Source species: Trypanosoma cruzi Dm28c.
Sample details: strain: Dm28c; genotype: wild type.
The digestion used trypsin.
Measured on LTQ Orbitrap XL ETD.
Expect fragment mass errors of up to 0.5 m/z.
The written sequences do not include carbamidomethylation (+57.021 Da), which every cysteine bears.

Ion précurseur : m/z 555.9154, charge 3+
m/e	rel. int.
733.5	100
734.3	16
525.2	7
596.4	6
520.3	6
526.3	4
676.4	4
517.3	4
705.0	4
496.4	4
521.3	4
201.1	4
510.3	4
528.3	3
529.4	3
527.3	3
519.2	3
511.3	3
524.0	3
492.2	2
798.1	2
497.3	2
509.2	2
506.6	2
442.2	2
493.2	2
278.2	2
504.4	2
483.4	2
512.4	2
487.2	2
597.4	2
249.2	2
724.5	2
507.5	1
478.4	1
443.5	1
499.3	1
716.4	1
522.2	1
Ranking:
- AEGGCSLCDASGRPTK (confidence 90%)
PTMs: only the fixed ones
Elemental formula: C64H108N22O26S2
Precursor mass error: -0.2 ppm
Protein: N-acetylglucosamine-6-phosphate deacetylase-like protein (TCDM_01242, V5C012)
Position in protein: 328-343
Protein's organism: Trypanosoma cruzi
Measured neutral mass: 1664.724 Da
Identified fragments: 201.1 = b(2) | 496.4 = y(9)++ | 596.4 = y(11)++ | 676.4 = y(12)++ | 705.0 = y(13)++ | 733.5 = y(14)++ | 798.1 = y(15)++